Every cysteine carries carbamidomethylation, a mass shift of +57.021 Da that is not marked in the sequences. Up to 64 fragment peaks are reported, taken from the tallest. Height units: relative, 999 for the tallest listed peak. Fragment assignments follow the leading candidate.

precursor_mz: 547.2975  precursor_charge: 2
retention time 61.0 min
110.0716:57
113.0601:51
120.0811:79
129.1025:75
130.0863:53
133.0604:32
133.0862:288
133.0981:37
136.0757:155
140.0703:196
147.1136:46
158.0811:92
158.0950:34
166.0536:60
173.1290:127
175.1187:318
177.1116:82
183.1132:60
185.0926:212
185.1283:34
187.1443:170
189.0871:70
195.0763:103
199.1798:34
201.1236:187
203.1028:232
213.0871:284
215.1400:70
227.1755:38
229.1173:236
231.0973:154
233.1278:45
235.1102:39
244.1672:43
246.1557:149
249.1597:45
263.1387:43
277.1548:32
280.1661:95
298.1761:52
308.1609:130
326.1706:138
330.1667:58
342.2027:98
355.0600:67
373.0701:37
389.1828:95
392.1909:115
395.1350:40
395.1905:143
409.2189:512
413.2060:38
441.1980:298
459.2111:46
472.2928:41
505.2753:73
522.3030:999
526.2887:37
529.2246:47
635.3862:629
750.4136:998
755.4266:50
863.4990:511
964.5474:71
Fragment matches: imm Y (136.0757) | y1+ (175.1187) | internal TL-CO (187.1443) | internal IL-CO (199.1798) | internal LD-CO (201.1236) | a2+ (203.1028) | b2-H2O+ (213.0871) | internal TL (215.1400) | internal IL (227.1755) | internal LD (229.1173) | b2+ (231.0973) | y2+ (246.1557) | internal LY-CO (249.1597) | internal LY (277.1548) | b3-H2O+ (326.1706) | internal TLD (330.1667) | internal LDI (342.2027) | y3-NH3+ (392.1909) | y3+ (409.2189) | b4-H2O+ (441.1980) | b4+ (459.2111) | y4-NH3+ (505.2753) | y4+ (522.3030) | y5+ (635.3862) | y6+ (750.4136) | y7+ (863.4990) | y8+ (964.5474)
Peptide call: ETLDILYAR
Probability: 0.99
Mods: none | Error: -1.0 ppm | Order not shown by the fragments: none

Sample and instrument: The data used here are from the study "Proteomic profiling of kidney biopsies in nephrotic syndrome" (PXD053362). The sample derives from Homo sapiens. Sample details: material: laser-microdissected kidney biopsy tissue (FFPE); clinical group: idiopathic nephrotic syndrome. Peptides were generated by digestion with trypsin. Instrument: Orbitrap Exploris 480; fragmentation: HCD.